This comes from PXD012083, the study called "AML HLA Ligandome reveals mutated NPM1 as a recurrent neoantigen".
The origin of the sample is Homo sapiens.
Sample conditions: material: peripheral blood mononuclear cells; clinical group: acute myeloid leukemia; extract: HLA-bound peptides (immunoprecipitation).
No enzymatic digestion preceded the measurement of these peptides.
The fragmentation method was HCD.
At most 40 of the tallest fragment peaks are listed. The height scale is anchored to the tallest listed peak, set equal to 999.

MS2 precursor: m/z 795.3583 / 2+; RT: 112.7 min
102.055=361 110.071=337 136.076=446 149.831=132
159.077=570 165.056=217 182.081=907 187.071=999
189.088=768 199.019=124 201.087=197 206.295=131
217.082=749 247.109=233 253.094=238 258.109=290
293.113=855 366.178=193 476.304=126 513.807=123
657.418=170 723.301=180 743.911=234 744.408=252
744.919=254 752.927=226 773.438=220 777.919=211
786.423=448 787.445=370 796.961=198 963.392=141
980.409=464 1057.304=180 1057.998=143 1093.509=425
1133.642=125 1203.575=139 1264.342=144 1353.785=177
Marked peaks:
  182.081 y1 +Y
  1203.575 y10
  187.071 b2 +GE
  258.109 b3 +A
  980.409 b9
  1093.509 b10 +L
  293.113 y2-H2O
  963.392 b9-NH3
  159.077 a2
  189.088 int. SE-CO
  201.087 int. EA
  217.082 int. SE
  253.094 int. HD
  366.178 int. IHD
  102.055 E immonium
  110.071 H immonium
  136.076 Y immonium
Proposed sequence: GEAENNIHDLVSEY
Reliability: probable
Alternative assignments: none
Mods: none; Chemical formula: C67H100N18O27; Monoisotopic mass: 1588.7005 Da; Precursor error: +1.0 ppm; Backbone bonds with an ion: 6 of 13; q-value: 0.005; From protein: Tubulin beta-1 chain (TUBB1, Q9H4B7); Observed mass: 1588.702 Da; Order not shown by the fragments: G1-E2, N5-D9, V11-E13